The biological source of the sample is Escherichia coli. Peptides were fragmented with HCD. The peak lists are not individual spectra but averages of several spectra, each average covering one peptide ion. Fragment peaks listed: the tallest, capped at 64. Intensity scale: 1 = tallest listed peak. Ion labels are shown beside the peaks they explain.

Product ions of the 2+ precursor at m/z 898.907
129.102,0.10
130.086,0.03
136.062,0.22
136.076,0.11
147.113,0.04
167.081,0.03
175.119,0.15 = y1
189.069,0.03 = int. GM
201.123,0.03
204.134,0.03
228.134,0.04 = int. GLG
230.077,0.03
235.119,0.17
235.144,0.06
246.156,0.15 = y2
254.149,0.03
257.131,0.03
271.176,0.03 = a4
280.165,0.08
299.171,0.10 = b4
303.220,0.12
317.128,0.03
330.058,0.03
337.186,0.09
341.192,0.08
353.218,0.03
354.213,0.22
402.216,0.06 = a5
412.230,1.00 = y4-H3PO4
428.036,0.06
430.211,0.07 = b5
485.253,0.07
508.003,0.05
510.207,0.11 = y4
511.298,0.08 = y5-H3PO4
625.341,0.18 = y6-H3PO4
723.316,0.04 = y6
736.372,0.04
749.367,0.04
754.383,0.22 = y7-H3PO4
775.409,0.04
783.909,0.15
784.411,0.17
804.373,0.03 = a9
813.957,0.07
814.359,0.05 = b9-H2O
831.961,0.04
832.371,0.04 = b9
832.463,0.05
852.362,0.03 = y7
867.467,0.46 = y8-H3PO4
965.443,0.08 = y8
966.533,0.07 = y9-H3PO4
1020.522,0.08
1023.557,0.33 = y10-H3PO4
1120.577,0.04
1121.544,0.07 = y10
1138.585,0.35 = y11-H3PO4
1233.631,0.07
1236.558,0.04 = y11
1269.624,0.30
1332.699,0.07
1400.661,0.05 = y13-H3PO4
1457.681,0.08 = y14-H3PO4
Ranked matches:
- AGLGMMDGVLENVPS[+79.9663]AR: 99%
Modifications: phosphorylation on S15; Molecular formula: C71H122N21O27PS2; Theoretical neutral mass: 1795.7998 Da; Bond coverage: 10 of 16; Species: Escherichia coli